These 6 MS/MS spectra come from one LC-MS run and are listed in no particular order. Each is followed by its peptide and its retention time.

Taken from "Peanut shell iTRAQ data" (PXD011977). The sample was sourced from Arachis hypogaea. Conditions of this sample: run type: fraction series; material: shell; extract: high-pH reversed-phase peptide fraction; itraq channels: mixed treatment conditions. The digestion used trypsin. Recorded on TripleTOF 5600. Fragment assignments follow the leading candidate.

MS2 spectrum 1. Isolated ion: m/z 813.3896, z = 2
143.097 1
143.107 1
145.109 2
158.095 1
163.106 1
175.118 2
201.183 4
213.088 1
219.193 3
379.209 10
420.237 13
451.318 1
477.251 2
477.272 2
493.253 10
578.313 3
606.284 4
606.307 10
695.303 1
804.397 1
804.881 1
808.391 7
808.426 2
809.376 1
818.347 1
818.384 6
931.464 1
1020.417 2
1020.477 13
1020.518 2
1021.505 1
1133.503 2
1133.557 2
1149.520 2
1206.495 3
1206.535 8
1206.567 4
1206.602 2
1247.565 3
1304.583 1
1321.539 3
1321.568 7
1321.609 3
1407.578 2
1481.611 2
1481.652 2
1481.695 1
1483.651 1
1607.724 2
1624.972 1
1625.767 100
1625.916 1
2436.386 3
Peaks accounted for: 175.118 [y1] | 379.209 [y3] | 493.253 [y4] | 695.303 [y6] | 808.391 [y7] | 1020.477 [y9] | 1149.520 [y10] | 1206.535 [y11] | 420.237 [b1] | 606.307 [b3] | 818.384 [b5] | 931.464 [b6] | 1247.565 [b9] | 158.095 [y1-NH3] | 578.313 [a3] | 804.397 [prec-H2O²⁺] | 804.881 [prec-NH3²⁺] | 1625.767 [prec]
ID: [iTRAQ8plex]-DGEPDLSN[Deamidated]NFGR, 0.90 or [iTRAQ8plex]-DGEPDLSNN[Deamidated]FGR, 0.05
The doubt is over which residue is modified.
tR = 13.7 min

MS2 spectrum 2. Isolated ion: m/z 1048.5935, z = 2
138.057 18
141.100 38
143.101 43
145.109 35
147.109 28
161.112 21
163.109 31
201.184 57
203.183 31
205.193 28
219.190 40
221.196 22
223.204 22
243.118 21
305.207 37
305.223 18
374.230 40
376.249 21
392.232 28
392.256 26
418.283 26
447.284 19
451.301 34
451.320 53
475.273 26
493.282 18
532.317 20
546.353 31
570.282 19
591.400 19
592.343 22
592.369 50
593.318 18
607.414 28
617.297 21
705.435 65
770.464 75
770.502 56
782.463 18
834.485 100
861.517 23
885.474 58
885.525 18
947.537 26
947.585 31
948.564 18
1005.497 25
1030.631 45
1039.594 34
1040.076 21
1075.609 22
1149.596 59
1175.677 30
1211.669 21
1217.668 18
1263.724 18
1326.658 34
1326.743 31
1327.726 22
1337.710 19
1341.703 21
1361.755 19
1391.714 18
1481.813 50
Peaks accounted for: 451.320 [y1] | 607.414 [y3] | 770.464 [y4] | 1149.596 [y7] | 1391.714 [y9] | 493.282 [b2] | 592.369 [b3] | 705.435 [b4] | 834.485 [b5] | 947.585 [b6] | 1211.669 [b8] | 475.273 [b2-H2O] | 1039.594 [prec-H2O²⁺] | 1040.076 [prec-NH3²⁺]
ID: [iTRAQ8plex]-STVLELTYN[Deamidated]YGVK[iTRAQ8plex], 0.95
tR = 29.3 min

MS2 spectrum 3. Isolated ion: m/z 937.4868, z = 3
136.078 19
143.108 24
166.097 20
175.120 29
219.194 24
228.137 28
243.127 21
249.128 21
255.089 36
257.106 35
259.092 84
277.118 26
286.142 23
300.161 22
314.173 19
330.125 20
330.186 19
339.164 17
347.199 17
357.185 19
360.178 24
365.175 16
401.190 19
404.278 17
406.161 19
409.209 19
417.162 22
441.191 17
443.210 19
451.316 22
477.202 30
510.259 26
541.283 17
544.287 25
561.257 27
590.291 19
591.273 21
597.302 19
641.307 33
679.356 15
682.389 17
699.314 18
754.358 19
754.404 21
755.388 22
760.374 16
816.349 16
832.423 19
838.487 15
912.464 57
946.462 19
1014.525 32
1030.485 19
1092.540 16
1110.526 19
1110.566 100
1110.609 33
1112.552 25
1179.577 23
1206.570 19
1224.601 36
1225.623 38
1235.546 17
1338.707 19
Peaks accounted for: 175.120 [y1] | 347.199 [y3] | 510.259 [y4] | 641.307 [y5] | 754.404 [y6] | 912.464 [y8] | 1110.566 [y10] | 1224.601 [y11] | 277.118 [b2] | 406.161 [b3] | 477.202 [b4] | 590.291 [b5] | 946.462 [b8] | 1092.540 [y10-H2O] | 1206.570 [y11-H2O] | 816.349 [b7-NH3] | 1030.485 [b9-NH3] | 286.142 [internal PTS] | 314.173 [internal EAI] | 136.078 [immonium Y]
ID: FEEAIENLTEAILLNPTSAIMYATR, 0.99
tR = 62.0 min

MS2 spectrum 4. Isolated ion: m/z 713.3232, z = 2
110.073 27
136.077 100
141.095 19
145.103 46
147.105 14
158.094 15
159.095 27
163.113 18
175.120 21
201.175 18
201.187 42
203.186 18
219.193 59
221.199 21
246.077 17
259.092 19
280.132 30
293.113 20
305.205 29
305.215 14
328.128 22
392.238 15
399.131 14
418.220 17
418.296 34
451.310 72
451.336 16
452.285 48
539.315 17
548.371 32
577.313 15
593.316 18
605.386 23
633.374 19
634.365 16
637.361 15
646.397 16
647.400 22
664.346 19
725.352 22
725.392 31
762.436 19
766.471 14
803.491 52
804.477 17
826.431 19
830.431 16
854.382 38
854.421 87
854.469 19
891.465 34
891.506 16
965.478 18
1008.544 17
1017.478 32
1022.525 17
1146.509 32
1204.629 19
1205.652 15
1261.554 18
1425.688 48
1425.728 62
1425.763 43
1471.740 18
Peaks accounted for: 280.132 [y2] | 452.285 [b1] | 539.315 [b2] | 854.421 [b5] | 1017.478 [b6] | 1146.509 [b7] | 826.431 [a5] | 136.077 [immonium Y] | 305.215 [whole tag]
ID: [iTRAQ8plex]-FSGEEYENF, 0.98
tR = 28.1 min

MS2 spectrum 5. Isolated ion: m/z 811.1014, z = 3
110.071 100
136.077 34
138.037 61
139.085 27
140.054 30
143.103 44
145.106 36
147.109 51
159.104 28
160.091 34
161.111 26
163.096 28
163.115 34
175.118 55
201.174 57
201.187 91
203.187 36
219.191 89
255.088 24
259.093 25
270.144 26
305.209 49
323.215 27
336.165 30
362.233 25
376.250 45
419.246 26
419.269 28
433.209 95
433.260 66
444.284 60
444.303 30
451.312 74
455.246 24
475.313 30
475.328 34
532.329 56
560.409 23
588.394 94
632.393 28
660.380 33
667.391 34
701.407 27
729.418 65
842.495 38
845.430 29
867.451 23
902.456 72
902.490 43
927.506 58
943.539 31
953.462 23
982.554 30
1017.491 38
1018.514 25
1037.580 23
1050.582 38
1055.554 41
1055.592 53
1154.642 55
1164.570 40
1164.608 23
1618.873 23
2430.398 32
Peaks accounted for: 175.118 [y1] | 444.284 [y4] | 845.430 [y8] | 902.456 [y9] | 1017.491 [y10] | 1164.570 [y11] | 362.233 [b1] | 475.313 [b2] | 588.394 [b3] | 927.506 [b6] | 1055.592 [b7] | 1154.642 [b8] | 1037.580 [b7-H2O] | 560.409 [a3] | 433.209 [internal LFN[Deamidated]G] | 110.071 [immonium H] | 305.209 [whole tag]
ID: [iTRAQ8plex]-GLLHSDQVLFN[Deamidated]GGTQDGLVR, 0.99
tR = 28.4 min

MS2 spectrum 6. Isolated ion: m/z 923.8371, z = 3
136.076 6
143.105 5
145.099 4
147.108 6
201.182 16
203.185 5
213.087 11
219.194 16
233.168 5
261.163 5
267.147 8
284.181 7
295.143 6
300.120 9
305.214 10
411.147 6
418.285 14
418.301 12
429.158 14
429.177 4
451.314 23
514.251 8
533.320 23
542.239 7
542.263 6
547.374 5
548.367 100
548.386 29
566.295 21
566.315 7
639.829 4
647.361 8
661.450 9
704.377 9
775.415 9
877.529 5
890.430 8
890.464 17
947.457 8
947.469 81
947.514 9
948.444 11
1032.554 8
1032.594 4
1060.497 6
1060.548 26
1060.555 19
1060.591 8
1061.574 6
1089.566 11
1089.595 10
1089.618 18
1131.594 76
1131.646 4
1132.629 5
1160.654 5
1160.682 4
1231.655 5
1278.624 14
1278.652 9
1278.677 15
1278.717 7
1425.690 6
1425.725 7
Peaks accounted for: 451.314 [y1] | 548.367 [y2] | 661.450 [y3] | 877.529 [y5] | 1089.618 [y7] | 1160.654 [y8] | 1231.655 [y9] | 418.301 [b1] | 533.320 [b2] | 647.361 [b3] | 704.377 [b4] | 775.415 [b5] | 890.464 [b6] | 947.469 [b7] | 1060.555 [b8] | 1131.594 [b9] | 1278.652 [b10] | 1425.725 [b11] | 1032.554 [a8] | 213.087 [internal PD] | 267.147 [internal FF-CO] | 295.143 [internal FF] | 300.120 [internal PDS] | 429.158 [internal PDSE] | 542.239 [internal PDSEI] | 305.214 [whole tag]
ID: [iTRAQ8plex]-IDNGADGIAFFIAAPDSEIPK[iTRAQ8plex], 0.99
tR = 48.8 min